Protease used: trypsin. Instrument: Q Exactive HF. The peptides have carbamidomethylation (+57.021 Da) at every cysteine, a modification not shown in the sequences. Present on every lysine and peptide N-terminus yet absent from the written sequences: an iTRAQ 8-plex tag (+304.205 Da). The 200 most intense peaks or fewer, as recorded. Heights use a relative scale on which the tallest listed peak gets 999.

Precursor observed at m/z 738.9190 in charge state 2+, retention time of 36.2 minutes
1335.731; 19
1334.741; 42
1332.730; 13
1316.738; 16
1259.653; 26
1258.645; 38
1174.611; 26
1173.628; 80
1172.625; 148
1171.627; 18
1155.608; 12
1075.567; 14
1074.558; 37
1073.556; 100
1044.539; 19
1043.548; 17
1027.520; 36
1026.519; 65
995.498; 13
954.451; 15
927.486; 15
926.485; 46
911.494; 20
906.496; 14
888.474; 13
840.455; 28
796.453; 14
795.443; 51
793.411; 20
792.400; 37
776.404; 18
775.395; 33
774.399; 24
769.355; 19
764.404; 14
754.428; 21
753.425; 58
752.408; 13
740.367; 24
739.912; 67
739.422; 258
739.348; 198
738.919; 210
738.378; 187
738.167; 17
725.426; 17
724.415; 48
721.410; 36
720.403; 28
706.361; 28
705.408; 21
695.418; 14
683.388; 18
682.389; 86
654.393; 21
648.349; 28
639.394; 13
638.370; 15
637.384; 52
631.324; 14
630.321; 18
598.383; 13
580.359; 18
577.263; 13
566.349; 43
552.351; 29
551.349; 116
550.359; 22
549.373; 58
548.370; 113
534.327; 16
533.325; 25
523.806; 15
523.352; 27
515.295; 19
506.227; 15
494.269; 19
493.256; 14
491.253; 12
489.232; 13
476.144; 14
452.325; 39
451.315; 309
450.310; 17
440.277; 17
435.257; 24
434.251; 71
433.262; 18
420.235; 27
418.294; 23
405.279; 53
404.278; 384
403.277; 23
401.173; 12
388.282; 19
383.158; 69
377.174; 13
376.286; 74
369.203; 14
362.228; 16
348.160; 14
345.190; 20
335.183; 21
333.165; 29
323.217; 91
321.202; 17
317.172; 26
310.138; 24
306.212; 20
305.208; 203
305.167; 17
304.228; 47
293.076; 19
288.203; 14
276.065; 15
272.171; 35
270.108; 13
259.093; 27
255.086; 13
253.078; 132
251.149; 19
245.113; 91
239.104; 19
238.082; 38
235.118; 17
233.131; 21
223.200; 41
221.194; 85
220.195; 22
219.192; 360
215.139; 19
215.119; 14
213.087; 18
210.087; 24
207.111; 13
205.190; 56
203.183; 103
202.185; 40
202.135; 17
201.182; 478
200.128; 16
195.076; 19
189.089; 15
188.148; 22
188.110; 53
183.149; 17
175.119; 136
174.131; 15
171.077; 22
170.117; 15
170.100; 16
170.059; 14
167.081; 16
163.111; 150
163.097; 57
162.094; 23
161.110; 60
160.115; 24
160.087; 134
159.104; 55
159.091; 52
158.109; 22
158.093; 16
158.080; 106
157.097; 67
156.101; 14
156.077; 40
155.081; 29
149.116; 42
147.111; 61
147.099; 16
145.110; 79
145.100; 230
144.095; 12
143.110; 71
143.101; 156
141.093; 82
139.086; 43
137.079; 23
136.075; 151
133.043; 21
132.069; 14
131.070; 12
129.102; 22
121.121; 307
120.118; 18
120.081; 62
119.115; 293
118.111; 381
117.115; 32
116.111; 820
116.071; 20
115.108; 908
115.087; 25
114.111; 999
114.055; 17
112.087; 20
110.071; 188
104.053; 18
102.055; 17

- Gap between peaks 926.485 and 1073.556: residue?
  The residue matching the gap of 147.071 is phenylalanine (F), residue mass 147.068.

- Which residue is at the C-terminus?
  Lysine (K).

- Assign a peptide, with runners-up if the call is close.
  VFMASADK
Posterior probability: 99%

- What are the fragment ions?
  tag reporter	114.111
tag reporter	115.108
tag reporter	116.111
b1	404.278
tag reporter	118.111
y1	451.315
tag reporter	121.121
tag reporter	119.115
precursor²⁺+i	739.422
precursor²⁺	738.919
b2	551.349
y7	1073.556
b3	682.389
a1	376.286
b7	1026.519
b4	753.425
b1+i	405.279
y3	637.384
y5	795.443
y4	724.415
y6	926.485
y2	566.349
y7+i	1074.558
b7+i	1027.520
tag reporter	117.115
b2+i	552.351
b5	840.455
a2	523.352
a3	654.393
b4+i	754.428
b6	911.494
b3+i	683.388
imm(M)	104.053
tag reporter	120.118
a4	725.426
y6+i	927.486
y7+2i	1075.567
y5+i	796.453

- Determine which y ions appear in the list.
  y1, y2, y3, y4, y5, y6 and y7.

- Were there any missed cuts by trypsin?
  No missed sites.

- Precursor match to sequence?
  Compared with the calculated m/z (738.9207), the error amounts to -2.2 ppm.